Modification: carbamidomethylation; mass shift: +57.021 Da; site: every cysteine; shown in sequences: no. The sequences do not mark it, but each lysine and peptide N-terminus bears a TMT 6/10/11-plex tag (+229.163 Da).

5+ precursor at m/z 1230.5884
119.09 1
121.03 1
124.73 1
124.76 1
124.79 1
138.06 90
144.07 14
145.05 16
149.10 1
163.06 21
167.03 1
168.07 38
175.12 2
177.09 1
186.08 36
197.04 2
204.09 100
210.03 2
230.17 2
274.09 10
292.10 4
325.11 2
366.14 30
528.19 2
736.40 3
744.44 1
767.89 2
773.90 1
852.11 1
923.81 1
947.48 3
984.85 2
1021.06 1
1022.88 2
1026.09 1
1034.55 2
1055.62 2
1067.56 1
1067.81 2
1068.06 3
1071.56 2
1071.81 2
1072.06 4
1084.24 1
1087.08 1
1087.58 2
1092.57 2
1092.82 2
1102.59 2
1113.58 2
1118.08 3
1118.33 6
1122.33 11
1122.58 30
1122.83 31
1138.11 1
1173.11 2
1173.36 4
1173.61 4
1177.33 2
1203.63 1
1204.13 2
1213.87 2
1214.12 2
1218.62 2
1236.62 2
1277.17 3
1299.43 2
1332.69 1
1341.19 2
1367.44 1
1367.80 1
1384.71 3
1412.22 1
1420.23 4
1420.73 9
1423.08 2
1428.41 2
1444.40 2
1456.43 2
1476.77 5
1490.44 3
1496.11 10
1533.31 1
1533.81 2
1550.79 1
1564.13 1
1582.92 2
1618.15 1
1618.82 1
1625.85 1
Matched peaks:
m/z 138.06: oxonium HexNAc fragment
m/z 144.07: oxonium HexNAc fragment
m/z 168.07: oxonium HexNAc-2H2O
m/z 175.12: y1
m/z 186.08: oxonium HexNAc-H2O
m/z 204.09: oxonium HexNAc
m/z 230.17: cleaved tag
m/z 366.14: oxonium HexHexNAc
m/z 528.19: oxonium Hex2HexNAc
m/z 736.40: y6
m/z 744.44: b5
m/z 773.90: y13²⁺
m/z 984.85: y23³⁺
m/z 1021.06: y15²⁺
m/z 1071.56: Y0⁴⁺
m/z 1071.81: Y0⁴⁺ isotope
m/z 1072.06: Y0⁴⁺ 2nd isotope
m/z 1084.24: y26³⁺
m/z 1102.59: y16²⁺
m/z 1122.33: Y1⁴⁺
m/z 1122.58: y27³⁺
m/z 1138.11: y17²⁺
m/z 1173.11: Y2⁴⁺
m/z 1173.36: Y2⁴⁺ isotope
m/z 1173.61: Y2⁴⁺ 2nd isotope
m/z 1203.63: y18²⁺
m/z 1204.13: y18²⁺ isotope
m/z 1218.62: b10
m/z 1277.17: y19²⁺
m/z 1332.69: b32³⁺
m/z 1341.19: y20²⁺
m/z 1384.71: y21²⁺
m/z 1420.23: y22²⁺
m/z 1420.73: y22²⁺ isotope
m/z 1428.41: Y0³⁺
m/z 1476.77: y23²⁺
m/z 1496.11: Y1³⁺
m/z 1533.31: y24²⁺
m/z 1533.81: y24²⁺ isotope
m/z 1625.85: y26²⁺
Best match: TSVNLSSDGQIIASQFMAYHKPLRNSQDFTEALR with an N-glycan of about 1865 Da, composition not settled, taking the precursor as the M+1 isotope peak, 0.90

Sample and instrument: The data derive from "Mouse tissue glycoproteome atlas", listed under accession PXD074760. The sample was obtained from Mus musculus. The sample: strain: C57BL/6N; material: small intestine; extract: glycopeptide enriched (ZIC-HILIC); sex: 5 male and 5 female mice plus pooled reference in one TMT set. Cleaved with trypsin. Instrument: Orbitrap Exploris 240; fragmentation: HCD.